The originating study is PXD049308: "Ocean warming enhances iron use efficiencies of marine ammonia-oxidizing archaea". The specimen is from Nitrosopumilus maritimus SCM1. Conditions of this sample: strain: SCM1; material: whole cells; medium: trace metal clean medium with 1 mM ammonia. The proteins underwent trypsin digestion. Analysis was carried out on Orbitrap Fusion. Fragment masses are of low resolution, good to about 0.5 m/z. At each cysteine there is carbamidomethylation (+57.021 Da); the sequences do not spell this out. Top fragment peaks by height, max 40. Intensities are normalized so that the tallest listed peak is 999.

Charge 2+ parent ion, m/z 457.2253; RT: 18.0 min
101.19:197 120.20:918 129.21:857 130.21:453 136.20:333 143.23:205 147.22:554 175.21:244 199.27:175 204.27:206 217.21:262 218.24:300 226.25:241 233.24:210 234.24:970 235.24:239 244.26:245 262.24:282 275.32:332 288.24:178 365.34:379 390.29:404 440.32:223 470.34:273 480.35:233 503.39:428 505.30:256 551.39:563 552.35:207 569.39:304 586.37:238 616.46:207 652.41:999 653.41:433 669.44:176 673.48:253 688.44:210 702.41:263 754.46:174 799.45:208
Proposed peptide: NFTADFAK
P(correct): 0.99
Alternative assignments: none in contention
Monoisotopic mass: 912.4341 Da
Error: +2.1 ppm
Intensity explained: 52%
Bonds covered: 7 of 7
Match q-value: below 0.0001
Protein's organism: Nitrosopumilus maritimus
Precursor neutral mass: 912.436 Da
Interpreted peaks: imm F 120.20, y_1-H2O 129.21, y_1 147.22, y_2 218.24, a_2 234.24, b_2-H2O 244.26, b_2 262.24, y_3 365.34, y_4 480.35, y_5 551.39, y_5 isotope 552.35, y_6 652.41, y_6 isotope 653.41, y_7 799.45